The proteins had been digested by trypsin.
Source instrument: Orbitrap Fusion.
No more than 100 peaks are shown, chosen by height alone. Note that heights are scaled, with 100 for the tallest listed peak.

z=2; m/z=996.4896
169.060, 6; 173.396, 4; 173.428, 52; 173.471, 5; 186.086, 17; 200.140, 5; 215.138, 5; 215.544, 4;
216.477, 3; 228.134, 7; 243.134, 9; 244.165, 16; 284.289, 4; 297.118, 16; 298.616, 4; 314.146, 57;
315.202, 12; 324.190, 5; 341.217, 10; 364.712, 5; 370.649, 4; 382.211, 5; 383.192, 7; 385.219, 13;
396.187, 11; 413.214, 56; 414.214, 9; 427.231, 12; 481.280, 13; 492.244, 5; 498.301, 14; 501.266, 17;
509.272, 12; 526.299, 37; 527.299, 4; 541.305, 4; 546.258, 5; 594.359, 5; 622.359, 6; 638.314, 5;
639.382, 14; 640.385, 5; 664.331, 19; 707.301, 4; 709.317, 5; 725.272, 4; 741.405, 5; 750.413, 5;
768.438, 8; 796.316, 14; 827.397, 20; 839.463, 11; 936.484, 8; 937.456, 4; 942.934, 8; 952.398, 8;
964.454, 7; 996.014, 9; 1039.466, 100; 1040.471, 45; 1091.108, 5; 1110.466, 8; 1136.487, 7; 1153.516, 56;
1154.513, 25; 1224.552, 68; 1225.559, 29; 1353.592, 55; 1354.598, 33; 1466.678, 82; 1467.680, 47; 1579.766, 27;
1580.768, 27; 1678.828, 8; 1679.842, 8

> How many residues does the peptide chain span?
Peptide length = 18 residues.

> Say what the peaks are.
[(244.165, "y(2)"), (315.202, "y(3)"), (501.266, "y(5)"), (664.331, "y(6)"), (827.397, "y(7)"), (1039.466, "y(9)"), (1153.516, "y(10)"), (1224.552, "y(11)"), (1353.592, "y(12)"), (1466.678, "y(13)"), (1579.766, "y(14)"), (1678.828, "y(15)"), (186.086, "b(2)"), (314.146, "b(3)"), (413.214, "b(4)"), (526.299, "b(5)"), (639.382, "b(6)"), (839.463, "b(8)"), (1136.487, "y(10)-NH3"), (169.060, "b(2)-NH3"), (297.118, "b(3)-NH3"), (396.187, "b(4)-NH3"), (509.272, "b(5)-NH3"), (622.359, "b(6)-NH3"), (750.413, "b(7)-H2O"), (936.484, "b(9)-NH3"), (385.219, "a(4)"), (498.301, "a(5)"), (200.140, "int(QV-CO)"), (215.138, "int(LE-CO)"), (228.134, "int(QV)"), (243.134, "int(LE)"), (341.217, "int(QVI)"), (414.214, "b(4) iso1"), (527.299, "b(5) iso1"), (640.385, "b(6) iso1"), (1040.471, "y(9) iso1"), (1154.513, "y(10) iso1"), (1225.559, "y(11) iso1"), (1354.598, "y(12) iso1"), (1467.680, "y(13) iso1"), (1580.768, "y(14) iso1"), (1679.842, "y(15) iso1")]

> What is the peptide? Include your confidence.
* GQQVILEANPDYYGEAPK, probability 99%

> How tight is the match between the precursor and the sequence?
m/z calculated: 996.4891. Resulting error: +0.5 ppm.

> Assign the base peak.
Ion: y(9). m/z: 1039.466. Corresponds to the last 9 residues (PDYYGEAPK), charge 1+.

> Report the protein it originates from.
ABC transporter substrate-binding protein (WMQ36_12650, A0ABV1D607, Enterocloster hominis), residues 231 to 248.

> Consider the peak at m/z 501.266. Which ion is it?
Peak at m/z 501.266, assigned y(5): the last 5 residues (GEAPK), charge 1+.